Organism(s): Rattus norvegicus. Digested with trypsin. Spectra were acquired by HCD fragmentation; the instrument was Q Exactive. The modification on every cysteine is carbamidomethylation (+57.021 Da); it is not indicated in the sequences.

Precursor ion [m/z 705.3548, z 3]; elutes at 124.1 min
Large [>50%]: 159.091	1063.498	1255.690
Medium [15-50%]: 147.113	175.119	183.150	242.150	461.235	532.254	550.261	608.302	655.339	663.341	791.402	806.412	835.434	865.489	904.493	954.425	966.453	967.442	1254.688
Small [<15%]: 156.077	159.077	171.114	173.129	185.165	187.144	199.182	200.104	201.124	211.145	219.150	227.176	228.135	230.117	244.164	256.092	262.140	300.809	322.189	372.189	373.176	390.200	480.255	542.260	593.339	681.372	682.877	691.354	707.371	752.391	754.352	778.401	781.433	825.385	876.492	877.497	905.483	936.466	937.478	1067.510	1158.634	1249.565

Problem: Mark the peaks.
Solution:
mz,ion
159.091,imm. W
175.119,y1
183.150,a2
211.145,b2
322.189,y2
390.200,internal IEF
532.254,y9(2+)
542.260,internal PSSAAQ
655.339,b7
752.391,b8
806.412,y7
865.489,b9
966.453,y8
1063.498,y9
1249.565,y10

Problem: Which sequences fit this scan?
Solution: LPSSAAQPLWPCGGQIEFR (prob. 0.99)